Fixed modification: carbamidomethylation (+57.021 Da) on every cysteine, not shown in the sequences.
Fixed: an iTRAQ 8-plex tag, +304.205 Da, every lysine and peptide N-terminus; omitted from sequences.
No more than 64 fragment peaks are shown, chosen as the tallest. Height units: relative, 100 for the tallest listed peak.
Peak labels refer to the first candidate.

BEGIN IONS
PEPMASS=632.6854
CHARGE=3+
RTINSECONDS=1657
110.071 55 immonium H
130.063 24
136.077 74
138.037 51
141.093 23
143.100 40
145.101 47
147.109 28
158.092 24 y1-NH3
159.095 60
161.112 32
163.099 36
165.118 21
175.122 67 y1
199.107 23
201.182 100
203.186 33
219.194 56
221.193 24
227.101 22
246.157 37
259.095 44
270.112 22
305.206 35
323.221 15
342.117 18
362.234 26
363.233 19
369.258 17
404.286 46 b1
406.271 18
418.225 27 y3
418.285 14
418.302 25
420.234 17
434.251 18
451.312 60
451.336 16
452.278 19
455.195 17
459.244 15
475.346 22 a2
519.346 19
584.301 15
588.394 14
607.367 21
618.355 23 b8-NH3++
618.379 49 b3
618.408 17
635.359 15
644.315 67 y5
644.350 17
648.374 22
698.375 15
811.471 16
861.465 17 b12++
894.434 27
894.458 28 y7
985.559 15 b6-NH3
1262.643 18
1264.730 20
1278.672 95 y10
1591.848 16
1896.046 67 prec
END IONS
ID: VVDLRDHLPEWGR
Chance of being right: 99%
Molecular formula: C78[13C]7H134N25[15N]O23
Theoretical neutral mass: 1895.0320 Da
Protein match: Legume lectin domain-containing protein (Ahy_A09g041438, A0A445BCR7)
Residues: 229-241
Specificity: one end was not made by the enzyme

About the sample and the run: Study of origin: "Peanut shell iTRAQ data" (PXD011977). Material from Arachis hypogaea was analysed. The sample was digested using trypsin. The data come from TripleTOF 5600.